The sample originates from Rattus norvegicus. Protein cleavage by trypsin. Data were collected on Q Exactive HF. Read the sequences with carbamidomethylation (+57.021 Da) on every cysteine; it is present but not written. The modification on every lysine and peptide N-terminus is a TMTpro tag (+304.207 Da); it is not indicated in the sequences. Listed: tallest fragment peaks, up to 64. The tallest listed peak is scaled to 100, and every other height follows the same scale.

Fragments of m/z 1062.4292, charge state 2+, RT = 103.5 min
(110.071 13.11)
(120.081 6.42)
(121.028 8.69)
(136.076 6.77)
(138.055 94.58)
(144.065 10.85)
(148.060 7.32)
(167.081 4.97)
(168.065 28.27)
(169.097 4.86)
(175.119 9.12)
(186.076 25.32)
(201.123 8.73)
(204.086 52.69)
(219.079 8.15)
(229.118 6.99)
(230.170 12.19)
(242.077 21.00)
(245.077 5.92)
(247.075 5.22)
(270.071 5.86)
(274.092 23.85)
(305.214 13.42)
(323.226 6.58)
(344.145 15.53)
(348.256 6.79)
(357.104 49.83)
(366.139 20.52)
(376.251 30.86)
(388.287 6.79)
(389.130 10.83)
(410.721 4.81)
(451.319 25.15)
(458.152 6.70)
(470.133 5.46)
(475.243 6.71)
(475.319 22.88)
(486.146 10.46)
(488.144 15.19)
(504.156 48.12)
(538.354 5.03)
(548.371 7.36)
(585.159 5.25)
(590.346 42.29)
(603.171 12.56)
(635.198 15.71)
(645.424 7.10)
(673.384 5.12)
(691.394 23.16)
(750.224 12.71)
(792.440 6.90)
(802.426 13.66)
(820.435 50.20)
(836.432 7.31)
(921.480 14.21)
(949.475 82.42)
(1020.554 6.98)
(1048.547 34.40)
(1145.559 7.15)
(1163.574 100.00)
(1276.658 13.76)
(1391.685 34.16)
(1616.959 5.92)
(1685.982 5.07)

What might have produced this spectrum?
AVDTEEVDIDMDS(+79.97)GDE (confidence 99%)

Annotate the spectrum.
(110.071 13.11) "unassigned"
(120.081 6.42) "unassigned"
(121.028 8.69) "unassigned"
(136.076 6.77) "unassigned"
(138.055 94.58) "unassigned"
(144.065 10.85) "unassigned"
(148.060 7.32) "y1"
(167.081 4.97) "unassigned"
(168.065 28.27) "unassigned"
(169.097 4.86) "unassigned"
(175.119 9.12) "unassigned"
(186.076 25.32) "unassigned"
(201.123 8.73) "int EV-CO"
(204.086 52.69) "unassigned"
(219.079 8.15) "int DM-CO"
(229.118 6.99) "int EV"
(230.170 12.19) "unassigned"
(242.077 21.00) "unassigned"
(245.077 5.92) "y2-H2O"
(247.075 5.22) "int DM"
(270.071 5.86) "unassigned"
(274.092 23.85) "unassigned"
(305.214 13.42) "tag ion"
(323.226 6.58) "unassigned"
(344.145 15.53) "int EVD"
(348.256 6.79) "a1"
(357.104 49.83) "unassigned"
(366.139 20.52) "unassigned"
(376.251 30.86) "b1"
(388.287 6.79) "unassigned"
(389.130 10.83) "y4-H3PO4"
(410.721 4.81) "unassigned"
(451.319 25.15) "unassigned"
(458.152 6.70) "unassigned"
(470.133 5.46) "unassigned"
(475.243 6.71) "unassigned"
(475.319 22.88) "b2"
(486.146 10.46) "unassigned"
(488.144 15.19) "unassigned"
(504.156 48.12) "y5-H3PO4"
(538.354 5.03) "unassigned"
(548.371 7.36) "unassigned"
(585.159 5.25) "unassigned"
(590.346 42.29) "b3"
(603.171 12.56) "unassigned"
(635.198 15.71) "y6-H3PO4"
(645.424 7.10) "unassigned"
(673.384 5.12) "b4-H2O"
(691.394 23.16) "b4"
(750.224 12.71) "y7-H3PO4"
(792.440 6.90) "a5"
(802.426 13.66) "b5-H2O"
(820.435 50.20) "b5"
(836.432 7.31) "unassigned"
(921.480 14.21) "a6"
(949.475 82.42) "b6"
(1020.554 6.98) "a7"
(1048.547 34.40) "b7"
(1145.559 7.15) "b8-H2O"
(1163.574 100.00) "b8"
(1276.658 13.76) "b9"
(1391.685 34.16) "b10"
(1616.959 5.92) "unassigned"
(1685.982 5.07) "unassigned"

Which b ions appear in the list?
b1, b2, b3, b4, b5, b6, b7, b8, b9 and b10.

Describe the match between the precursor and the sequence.
Calc. m/z 1062.4304, error -1.1 ppm.

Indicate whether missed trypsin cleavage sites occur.
Zero.

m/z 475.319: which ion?
The ion b2 accounts for m/z 475.319: the first 2 residues (AV), charge 1+.